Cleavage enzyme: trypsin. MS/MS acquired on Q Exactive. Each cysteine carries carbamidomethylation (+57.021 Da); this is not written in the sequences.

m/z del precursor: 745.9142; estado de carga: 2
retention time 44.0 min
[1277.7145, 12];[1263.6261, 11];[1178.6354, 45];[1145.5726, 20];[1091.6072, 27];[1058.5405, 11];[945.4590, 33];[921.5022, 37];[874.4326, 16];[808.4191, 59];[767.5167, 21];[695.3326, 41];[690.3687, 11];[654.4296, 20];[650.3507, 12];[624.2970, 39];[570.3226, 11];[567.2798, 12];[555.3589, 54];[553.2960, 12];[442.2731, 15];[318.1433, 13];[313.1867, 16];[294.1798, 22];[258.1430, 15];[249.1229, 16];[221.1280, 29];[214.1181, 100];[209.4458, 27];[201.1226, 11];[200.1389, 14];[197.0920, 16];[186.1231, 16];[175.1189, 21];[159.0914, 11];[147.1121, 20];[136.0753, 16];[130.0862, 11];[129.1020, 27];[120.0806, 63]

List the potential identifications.
VNVSGLILAGSADFK - very high, 99%

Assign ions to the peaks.
120.0806 is Imm-F, 129.1020 is y1-H2O, 130.0862 is y1-NH3, 147.1121 is y1, 186.1231 is a2, 197.0920 is b2-NH3, 214.1181 is b2, 258.1430 is internal SGL, 294.1798 is y2, 313.1867 is b3, 553.2960 is b6-NH3, 567.2798 is y5, 570.3226 is b6, 624.2970 is y6, 695.3326 is y7, 808.4191 is y8, 921.5022 is y9, 1091.6072 is y11, 1178.6354 is y12, 1277.7145 is y13

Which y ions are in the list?
y1, y2, y5, y6, y7, y8, y9, y11, y12 and y13.

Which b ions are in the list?
b2, b3 and b6.

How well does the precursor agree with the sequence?
Expected m/z 745.9143; deviation -0.1 ppm.